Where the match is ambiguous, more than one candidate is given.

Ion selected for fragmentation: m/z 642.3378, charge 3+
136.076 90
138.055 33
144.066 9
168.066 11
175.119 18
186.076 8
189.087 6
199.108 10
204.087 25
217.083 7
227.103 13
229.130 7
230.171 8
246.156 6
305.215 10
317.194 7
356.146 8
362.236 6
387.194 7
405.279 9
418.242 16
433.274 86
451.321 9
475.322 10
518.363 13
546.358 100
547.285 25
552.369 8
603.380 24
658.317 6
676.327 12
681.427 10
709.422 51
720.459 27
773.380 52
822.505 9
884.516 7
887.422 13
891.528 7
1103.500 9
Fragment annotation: 175.119 = y1 +R, 246.156 = y2 +A, 317.194 = y3 +A, 418.242 = y4 +T, 547.285 = y5 +E, 676.327 = y6 +E, 773.380 = y7 +P, 387.194 = y7++, 887.422 = y8 +N, 1103.500 = y10 +SE, 433.274 = b1 +(tmtpro)-Q, 546.358 = b2 +I, 709.422 = b3 +Y, 822.505 = b4 +L, 229.130 = y2-NH3, 658.317 = y6-H2O, 891.528 = b5-H2O, 405.279 = a1, 518.363 = a2, 681.427 = a3, 189.087 = internal SE-CO, 199.108 = internal PE-CO, 217.083 = internal SE, 227.103 = internal PE, 356.146 = internal PEE, 136.076 = imm Y, 305.215 = whole tag
Sequence: (tmtpro)-QIYLSENPEETAAR
Chance of being right: 99%
Mods: a TMTpro tag on the N-terminus
Formula: C77[13C]7H134N20[15N]2O29
Theoretical neutral mass: 1923.9863 Da
Precursor error: +2.8 ppm
Intensity explained: 77%
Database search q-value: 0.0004
Protein: Adaptor protein, phosphotyrosine interacting with PH domain and leucine zipper 1 (Appl1, A0ABK0M7T7)
Position in protein: 376-389
Organism: Rattus norvegicus
Order taken from the database: S5-E6

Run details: The origin of the sample is Rattus norvegicus. Sample details: material: whole brain. Cleavage enzyme: trypsin. Spectra were acquired by HCD fragmentation; the instrument was Orbitrap Fusion.